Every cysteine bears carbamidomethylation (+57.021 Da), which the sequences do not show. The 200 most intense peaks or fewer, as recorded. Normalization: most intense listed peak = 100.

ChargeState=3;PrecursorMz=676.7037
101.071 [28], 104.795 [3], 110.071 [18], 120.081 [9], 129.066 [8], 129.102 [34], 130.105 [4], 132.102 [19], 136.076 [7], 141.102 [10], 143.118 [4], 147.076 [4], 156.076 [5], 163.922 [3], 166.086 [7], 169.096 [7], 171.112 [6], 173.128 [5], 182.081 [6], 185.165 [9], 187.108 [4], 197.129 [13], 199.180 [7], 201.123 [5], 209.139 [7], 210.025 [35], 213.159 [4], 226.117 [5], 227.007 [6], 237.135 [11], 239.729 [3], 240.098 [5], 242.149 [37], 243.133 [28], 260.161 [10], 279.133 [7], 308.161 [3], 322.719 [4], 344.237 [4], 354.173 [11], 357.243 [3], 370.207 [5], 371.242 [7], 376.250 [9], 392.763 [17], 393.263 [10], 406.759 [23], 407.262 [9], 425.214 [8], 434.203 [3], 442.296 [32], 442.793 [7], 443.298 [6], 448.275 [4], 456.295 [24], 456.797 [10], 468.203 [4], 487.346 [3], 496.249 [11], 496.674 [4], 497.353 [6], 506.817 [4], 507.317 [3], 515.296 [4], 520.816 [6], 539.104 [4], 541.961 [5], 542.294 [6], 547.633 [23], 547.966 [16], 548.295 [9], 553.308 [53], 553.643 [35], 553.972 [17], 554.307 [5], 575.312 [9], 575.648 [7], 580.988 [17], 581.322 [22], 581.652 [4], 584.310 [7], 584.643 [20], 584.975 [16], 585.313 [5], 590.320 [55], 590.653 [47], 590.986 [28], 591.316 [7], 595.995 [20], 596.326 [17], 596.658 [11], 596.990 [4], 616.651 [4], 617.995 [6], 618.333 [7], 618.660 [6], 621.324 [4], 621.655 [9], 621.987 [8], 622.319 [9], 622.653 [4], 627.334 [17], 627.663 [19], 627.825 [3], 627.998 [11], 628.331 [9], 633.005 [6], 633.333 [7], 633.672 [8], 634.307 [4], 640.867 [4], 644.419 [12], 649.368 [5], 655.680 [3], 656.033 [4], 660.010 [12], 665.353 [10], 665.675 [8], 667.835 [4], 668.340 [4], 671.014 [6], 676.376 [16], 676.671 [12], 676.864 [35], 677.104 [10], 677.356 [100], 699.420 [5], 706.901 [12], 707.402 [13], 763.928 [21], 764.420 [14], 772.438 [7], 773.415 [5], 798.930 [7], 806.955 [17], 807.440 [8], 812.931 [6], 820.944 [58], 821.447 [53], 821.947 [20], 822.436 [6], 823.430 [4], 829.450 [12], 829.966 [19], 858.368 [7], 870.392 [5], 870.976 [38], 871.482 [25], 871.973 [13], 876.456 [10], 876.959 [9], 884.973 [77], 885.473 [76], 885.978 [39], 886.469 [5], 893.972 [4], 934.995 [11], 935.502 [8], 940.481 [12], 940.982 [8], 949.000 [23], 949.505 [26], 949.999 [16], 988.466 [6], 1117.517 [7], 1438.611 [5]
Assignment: IVRKFPAVETRN[Deamidated]NNQQL
Estimated probability: 95%
Mods: deamidation on N12 | Theoretical neutral mass: 2027.0912 Da | Precursor mass error: -1.0 ppm | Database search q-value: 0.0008 | Protein: Nck-associated protein 1 (NCKAP1, Q9Y2A7) | Observed mass: 2027.089 Da | Residues the ladder does not order: I1-V2, R3-K4, T10-N12
Assignments:
ion	m/z
y(1)+	132.102
y(2)+	260.161
y(8)+	988.466
y(9)+	1117.517
b(2)+	213.159
b(4)+	497.353
b(5)+	644.419
b(5)++	322.719
b(6)++	371.242
b(7)++	406.759
b(8)++	456.295
b(9)++	520.816
b(12)++	706.901
b(13)++	763.928
b(14)++	820.944
b(15)++	884.973
b(16)++	949.000
y(2)-H2O+	242.149
y(2)-NH3+	243.133
y(3)-H2O+	370.207
y(7)-NH3+	870.392
b(11)-NH3++	640.867
b(15)-NH3++	876.456
b(16)-NH3++	940.481
a(2)+	185.165
imm Q	101.071
imm F	120.081
b(7)++ 13C	407.262
b(8)++ 13C	456.797
b(12)++ 13C	707.402
b(14)++ 13C	821.447
b(14)++ 13C2	821.947
b(15)-NH3++ 13C	876.959
b(15)++ 13C	885.473
b(15)++ 13C2	885.978
b(16)-NH3++ 13C	940.982
b(16)++ 13C	949.505
b(16)++ 13C2	949.999

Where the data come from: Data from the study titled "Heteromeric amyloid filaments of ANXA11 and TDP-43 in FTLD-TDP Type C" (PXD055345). Derived from Homo sapiens. Sample conditions: material: prefrontal cortex, sarkosyl-insoluble filament extract; clinical group: FTLD-TDP type C; extract: sarkosyl-insoluble, chymotrypsin digest; fraction: 4. Digestion protease: chymotrypsin. Instrument: Q Exactive Plus (fragmentation by HCD).